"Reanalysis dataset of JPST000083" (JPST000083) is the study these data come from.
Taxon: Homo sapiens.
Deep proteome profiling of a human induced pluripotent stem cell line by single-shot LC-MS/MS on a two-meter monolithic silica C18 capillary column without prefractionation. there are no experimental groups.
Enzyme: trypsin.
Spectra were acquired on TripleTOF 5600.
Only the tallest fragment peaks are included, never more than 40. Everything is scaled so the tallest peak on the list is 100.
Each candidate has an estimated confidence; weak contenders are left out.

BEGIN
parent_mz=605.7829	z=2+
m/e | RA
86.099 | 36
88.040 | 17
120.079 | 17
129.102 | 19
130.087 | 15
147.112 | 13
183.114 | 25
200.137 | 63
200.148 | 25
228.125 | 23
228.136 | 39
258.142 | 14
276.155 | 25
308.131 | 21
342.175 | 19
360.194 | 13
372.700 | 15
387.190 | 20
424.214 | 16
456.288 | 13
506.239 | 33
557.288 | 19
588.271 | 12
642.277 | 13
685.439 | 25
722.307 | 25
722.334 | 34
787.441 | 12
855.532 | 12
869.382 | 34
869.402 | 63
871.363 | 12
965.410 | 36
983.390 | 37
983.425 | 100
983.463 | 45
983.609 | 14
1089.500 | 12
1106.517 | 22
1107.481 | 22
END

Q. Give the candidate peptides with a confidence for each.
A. NLNFDTTEEK
How sure: 99%
Could also be: none in contention

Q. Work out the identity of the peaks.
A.
imm(L/I): 86.099
imm(D): 88.040
imm(F): 120.079
y1-18: 129.102
y1-17: 130.087
y1: 147.112
a2: 200.137
b2: 228.136
y2-18: 258.142
y2: 276.155
b3: 342.175
y3-18: 387.190
y4: 506.239
y6: 722.307
y7: 869.382
y8-18: 965.410
y8: 983.425

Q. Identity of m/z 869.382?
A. What appears at m/z 869.382 is y7, namely the last 7 residues (FDTTEEK), charge 1+.

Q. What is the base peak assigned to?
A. m/z 983.425, ion y8, the last 8 residues (NFDTTEEK), charge 1+.